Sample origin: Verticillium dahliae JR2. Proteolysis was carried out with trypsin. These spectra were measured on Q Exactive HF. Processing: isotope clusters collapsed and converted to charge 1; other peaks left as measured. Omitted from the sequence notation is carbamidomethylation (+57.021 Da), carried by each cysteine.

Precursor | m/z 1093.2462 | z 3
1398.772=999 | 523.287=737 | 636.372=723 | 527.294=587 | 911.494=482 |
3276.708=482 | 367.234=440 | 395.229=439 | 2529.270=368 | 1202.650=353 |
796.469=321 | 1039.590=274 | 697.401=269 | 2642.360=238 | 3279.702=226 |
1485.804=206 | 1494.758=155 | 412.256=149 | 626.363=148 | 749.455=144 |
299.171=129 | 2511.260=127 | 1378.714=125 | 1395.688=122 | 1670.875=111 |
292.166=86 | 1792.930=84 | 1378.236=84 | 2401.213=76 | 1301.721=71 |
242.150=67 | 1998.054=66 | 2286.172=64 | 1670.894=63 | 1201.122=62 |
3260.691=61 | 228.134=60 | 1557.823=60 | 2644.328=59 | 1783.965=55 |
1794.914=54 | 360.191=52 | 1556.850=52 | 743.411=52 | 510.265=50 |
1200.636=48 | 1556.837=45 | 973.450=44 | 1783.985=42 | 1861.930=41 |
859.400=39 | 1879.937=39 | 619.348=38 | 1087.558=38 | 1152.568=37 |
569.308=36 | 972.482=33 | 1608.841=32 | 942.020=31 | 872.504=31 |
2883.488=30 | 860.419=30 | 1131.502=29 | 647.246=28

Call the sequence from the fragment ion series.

Charge 3+ and m/z 1093.2462 put the neutral mass of the precursor at 3276.717 Da.

Take water plus a proton (19.018) as the start and read the y series from the C-terminus:
y? 527.294: +508.276 = an unassigned stretch
y? 626.363: +99.069 = V
y? 697.401: +71.038 = A
y? 796.469: +99.068 = V
y? 911.494: +115.025 = D
y? 1039.590: +128.096 = K
y? 1202.650: +163.060 = Y
y? 1301.721: +99.071 = V
y? 1398.772: +97.051 = P
y? 1485.804: +87.032 = S
y? 1556.837: +71.033 = A
y? 1670.894: +114.057 = N
y? 1783.965: +113.071 = L/I
y? 1998.054: +214.089 = a mass that would fit D + V
y? 2286.172: +288.118 = a mass that would fit C(+57.02) + K
y? 2529.270: +243.098 = a mass that would fit D + Q, or E + N, or G + W
y? 2642.360: +113.090 = L/I
y? 2883.488: +241.128 = a mass that would fit L/I + Q
Last y ion to MH+: 394.24 = an unassigned stretch

The b-ion series, read from the N-terminus, with a start of 1.007 (one proton):
b? 395.229: +394.222 = an unassigned stretch
b? 523.287: +128.058 = Q
b? 636.372: +113.085 = L/I
b? 749.455: +113.083 = L/I
b? 1152.568: +403.113 = an unassigned stretch
b? 1395.688: +243.120 = a mass that would fit D + K, or G + W, or R + S
b? 1494.758: +99.070 = V
b? 1792.930: +298.172 = an unassigned stretch

Between the cleavages of b 1152.568 and y 2286.172, by the precursor mass: 160.01 = C(+57.02)
Between the cleavages of b 1152.568 and y 1998.054, by the precursor mass: 128.11 = K
Between the cleavages of b 1395.688 and y 1998.054, by the precursor mass: 115.01 = D

These singly charged ions give only part of the sequence: [gap 394.222]QLL[gap 243.098]CKDVLNASPVYKDVAV[gap 508.276]. Any L could be I.

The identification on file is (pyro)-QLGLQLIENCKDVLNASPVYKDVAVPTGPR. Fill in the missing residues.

(pyro)-QLGL accounts for the 394.222 gap (calc. 394.222).
EN accounts for the 243.098 gap (calc. 243.086).
PTGPR accounts for the 508.276 gap (calc. 508.276).
Total: 3276.718 Da calculated, 3276.717 Da from the precursor.

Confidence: confident
Peak assignments: internal LN = 228.13 | internal LQ = 242.15 | internal YK = 292.17 | internal GLQ = 299.17 | internal PVY = 360.19 | a4 = 367.23 | b4 = 395.23 | internal LGLQ = 412.26 | y5-NH3 = 510.27 | b5 = 523.29 | y5 = 527.29 | b6-NH3 = 619.35 | y6 = 626.36 | b6 = 636.37 | y7 = 697.40 | y14 2+ = 743.41 | b7 = 749.46 | y8 = 796.47 | y9 = 911.49 | y18 2+ = 942.02 | y10 = 1039.59 | precursor-NH3 3+ = 1087.56 | b10 = 1152.57 | y11 = 1202.65 | y12 = 1301.72 | y25 2+ = 1378.24 | b12 = 1395.69 | y13 = 1398.77 | y14 = 1485.80 | b13 = 1494.76 | y15 = 1556.84 | y16 = 1670.89 | y17 = 1783.97 | b16 = 1792.93 | b17-H2O = 1861.93 | b17 = 1879.94 | y19 = 1998.05 | y21 = 2286.17 | y23-H2O = 2511.26 | y23 = 2529.27 | y24 = 2642.36 | y26 = 2883.49